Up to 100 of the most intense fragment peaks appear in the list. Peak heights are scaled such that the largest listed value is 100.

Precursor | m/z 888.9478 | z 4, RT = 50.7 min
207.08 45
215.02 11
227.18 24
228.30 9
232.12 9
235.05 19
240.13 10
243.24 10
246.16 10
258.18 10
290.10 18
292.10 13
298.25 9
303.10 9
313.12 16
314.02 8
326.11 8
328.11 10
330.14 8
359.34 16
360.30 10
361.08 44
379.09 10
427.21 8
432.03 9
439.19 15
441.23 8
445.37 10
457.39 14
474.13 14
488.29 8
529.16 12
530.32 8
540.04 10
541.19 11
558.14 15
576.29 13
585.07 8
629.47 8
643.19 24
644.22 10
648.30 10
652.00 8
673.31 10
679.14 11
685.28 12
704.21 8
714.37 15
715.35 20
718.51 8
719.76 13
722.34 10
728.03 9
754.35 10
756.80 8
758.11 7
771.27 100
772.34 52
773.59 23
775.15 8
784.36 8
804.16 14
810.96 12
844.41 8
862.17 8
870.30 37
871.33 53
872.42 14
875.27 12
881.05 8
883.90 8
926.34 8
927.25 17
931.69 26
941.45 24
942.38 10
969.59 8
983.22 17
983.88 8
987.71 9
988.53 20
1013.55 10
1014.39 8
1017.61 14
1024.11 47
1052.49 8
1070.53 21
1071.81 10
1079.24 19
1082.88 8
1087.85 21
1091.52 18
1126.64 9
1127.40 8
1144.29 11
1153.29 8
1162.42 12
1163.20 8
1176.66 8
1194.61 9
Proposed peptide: ILTETPGTYHHSVMVANLSEAAC[Carbamidomethyl]EAVGANGLLAR
Probability correct: 99%
Formula: C152H246N44O50S2
Theoretical neutral mass: 3551.7501 Da
Precursor mass error: +3.4 ppm
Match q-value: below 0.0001
Protein's organism: Bacillus subtilis
Peak annotations:
y2	246.16
y3	359.34
y5	529.16
y6	643.19
y7	714.37
y8	771.27
y9	870.30
y10	941.45
y11	1070.53
b2	227.18
b3	328.11
b5	558.14
b14²⁺	784.36
b17²⁺	926.34
b18²⁺	983.22
b21²⁺	1126.64
b24³⁺	871.33
y8-NH3	754.35
y11-H2O	1052.49
b4-H2O	439.19
y6 iso1	644.22
y8 iso1	772.34
y10 iso1	942.38

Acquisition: Sample source (organism): Bacillus subtilis subsp. subtilis NCIB 3610 = ATCC 6051 = DSM 10. Experimental condition: strain: NCIB 3610; material: pellicle biofilm cells; time: 32 h. enzyme=trypsin. Frag. method: HCD. Low-resolution MS/MS; allow 0.5 m/z on fragment masses.